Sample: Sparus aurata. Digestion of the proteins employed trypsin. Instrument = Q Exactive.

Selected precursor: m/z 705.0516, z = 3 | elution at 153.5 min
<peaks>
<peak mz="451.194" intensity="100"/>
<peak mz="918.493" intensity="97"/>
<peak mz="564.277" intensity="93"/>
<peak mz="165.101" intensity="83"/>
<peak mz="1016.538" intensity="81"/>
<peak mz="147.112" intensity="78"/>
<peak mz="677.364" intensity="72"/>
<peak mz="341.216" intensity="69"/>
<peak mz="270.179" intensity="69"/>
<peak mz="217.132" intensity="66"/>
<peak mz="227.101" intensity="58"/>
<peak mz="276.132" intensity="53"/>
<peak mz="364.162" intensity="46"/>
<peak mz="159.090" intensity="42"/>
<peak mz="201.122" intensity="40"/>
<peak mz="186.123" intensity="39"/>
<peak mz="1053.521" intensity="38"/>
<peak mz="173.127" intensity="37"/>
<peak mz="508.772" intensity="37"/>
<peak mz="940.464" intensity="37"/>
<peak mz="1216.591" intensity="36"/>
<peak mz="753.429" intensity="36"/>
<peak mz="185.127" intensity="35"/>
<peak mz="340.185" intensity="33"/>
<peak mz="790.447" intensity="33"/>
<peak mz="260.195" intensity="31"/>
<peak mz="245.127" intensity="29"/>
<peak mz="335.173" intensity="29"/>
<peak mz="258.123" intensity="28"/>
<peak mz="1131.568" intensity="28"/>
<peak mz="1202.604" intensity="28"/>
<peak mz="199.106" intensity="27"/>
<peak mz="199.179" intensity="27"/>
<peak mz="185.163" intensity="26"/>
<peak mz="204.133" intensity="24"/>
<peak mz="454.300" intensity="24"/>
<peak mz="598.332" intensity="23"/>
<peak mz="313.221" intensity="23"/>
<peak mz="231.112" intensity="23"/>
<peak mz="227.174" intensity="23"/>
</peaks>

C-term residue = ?
Lysine (K)

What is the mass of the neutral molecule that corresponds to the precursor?
2112.133 Da, calculated as (m/z − 1.00728) × 3.

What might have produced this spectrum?
GVLAIAWSLADPELLLSC(cam)GK (99%)

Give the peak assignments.
147.112 (y1+), 159.090 (imm W), 173.127 (SL-CO internal), 185.127 (LA internal), 186.123 (y2-H2O+), 199.106 (PE-CO internal), 199.179 (LL-CO internal), 201.122 (SL internal), 204.133 (y2+), 227.101 (PE internal), 227.174 (LL internal), 258.123 (AW internal), 270.179 (b3+), 313.221 (a4+), 340.185 (PEL internal), 341.216 (b4+), 364.162 (y3+), 451.194 (y4+), 454.300 (b5+), 508.772 (y9++), 564.277 (y5+), 677.364 (y6+), 790.447 (y7+), 1016.538 (y9+), 1131.568 (y10+), 1202.604 (y11+)